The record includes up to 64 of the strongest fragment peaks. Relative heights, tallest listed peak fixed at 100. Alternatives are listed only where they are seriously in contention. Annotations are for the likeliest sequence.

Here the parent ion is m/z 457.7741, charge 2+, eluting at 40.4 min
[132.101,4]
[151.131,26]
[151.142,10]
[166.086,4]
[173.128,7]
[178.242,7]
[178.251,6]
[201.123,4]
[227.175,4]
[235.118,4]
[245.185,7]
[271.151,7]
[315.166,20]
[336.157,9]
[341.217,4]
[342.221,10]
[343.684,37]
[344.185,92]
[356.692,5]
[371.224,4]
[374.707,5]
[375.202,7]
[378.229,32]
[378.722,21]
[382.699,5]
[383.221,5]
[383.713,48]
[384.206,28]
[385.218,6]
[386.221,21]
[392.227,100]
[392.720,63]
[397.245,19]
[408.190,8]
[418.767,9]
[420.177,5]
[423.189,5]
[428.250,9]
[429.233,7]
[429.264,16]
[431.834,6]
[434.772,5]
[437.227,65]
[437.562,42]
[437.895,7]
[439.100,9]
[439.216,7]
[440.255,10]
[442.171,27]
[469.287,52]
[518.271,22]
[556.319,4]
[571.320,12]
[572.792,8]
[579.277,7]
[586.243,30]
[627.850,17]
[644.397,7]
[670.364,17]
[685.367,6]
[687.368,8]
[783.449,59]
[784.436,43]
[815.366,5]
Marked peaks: 132.10 is y1 +L | 245.19 is y2 +L | 644.40 is y6 | 271.15 is b2 +NR | 469.29 is b4 +VV | 556.32 is b5 +S | 670.36 is b6 +N | 783.45 is b7 +L | 392.23 is b7++ | 227.18 is y2-H2O | 341.22 is y3-H2O | 428.25 is y4-H2O | 429.23 is y4-NH3 | 383.22 is b7-H2O++ | 383.71 is b7-NH3++ | 342.22 is a3 | 315.17 is int SNL
Likeliest peptide: NRVVSNLL (90%); alternatively RALQSNII (5%)
More than one peptide fits the precursor and some of the fragments.
Cleavages seen: 5 of 7
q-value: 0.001
Precursor neutral mass: 913.534 Da
Order not fixed by the main ion series: N1-R2

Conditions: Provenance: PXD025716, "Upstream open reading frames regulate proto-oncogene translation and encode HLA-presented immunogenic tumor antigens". Organism: Homo sapiens. The sample: material: CD34-enriched hematopoietic progenitor cells from mobilized blood; clinical group: benign (no hematological malignancy); extract: HLA class I peptides (W6/32 immunoaffinity); method: nano-LC-MS/MS, Orbitrap Fusion Lumos, CID, positive. Digestion: none; peptides measured without protease treatment. The data were collected using CID fragmentation.